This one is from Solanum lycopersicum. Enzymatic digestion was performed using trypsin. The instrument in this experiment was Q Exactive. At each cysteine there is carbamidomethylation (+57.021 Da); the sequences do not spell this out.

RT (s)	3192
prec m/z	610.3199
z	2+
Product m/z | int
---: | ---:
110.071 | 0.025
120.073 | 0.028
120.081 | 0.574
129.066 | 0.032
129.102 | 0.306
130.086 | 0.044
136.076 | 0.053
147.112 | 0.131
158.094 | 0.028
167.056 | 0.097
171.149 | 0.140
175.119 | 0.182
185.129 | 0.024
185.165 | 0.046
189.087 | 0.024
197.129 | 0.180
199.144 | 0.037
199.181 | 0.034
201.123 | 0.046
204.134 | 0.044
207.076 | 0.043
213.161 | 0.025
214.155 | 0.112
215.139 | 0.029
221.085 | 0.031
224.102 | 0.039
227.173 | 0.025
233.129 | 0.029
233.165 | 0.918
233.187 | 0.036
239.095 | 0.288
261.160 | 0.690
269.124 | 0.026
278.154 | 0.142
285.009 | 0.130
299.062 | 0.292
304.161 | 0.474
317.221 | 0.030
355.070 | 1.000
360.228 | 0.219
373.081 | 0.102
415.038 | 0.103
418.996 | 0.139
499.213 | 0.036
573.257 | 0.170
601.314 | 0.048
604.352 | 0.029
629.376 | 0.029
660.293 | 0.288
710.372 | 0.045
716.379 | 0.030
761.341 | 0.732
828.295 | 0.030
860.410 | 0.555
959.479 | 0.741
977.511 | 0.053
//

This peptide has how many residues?
11 amino acid residues.

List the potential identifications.
FIVVTSGPDER, 0.99

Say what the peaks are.
120.081	Imm-F
158.094	y(1)-NH3
171.149	int(VV-CO)
175.119	y(1)
185.165	int(IV-CO)
189.087	int(TS)
199.144	int(VV)
201.123	int(VT)
213.161	int(IV)
233.165	a(2)
261.160	b(2)
304.161	y(2)
360.228	b(3)
499.213	y(4)-NH3
573.257	y(5)
601.314	p-H2O^2+
660.293	y(6)
761.341	y(7)
860.410	y(8)
959.479	y(9)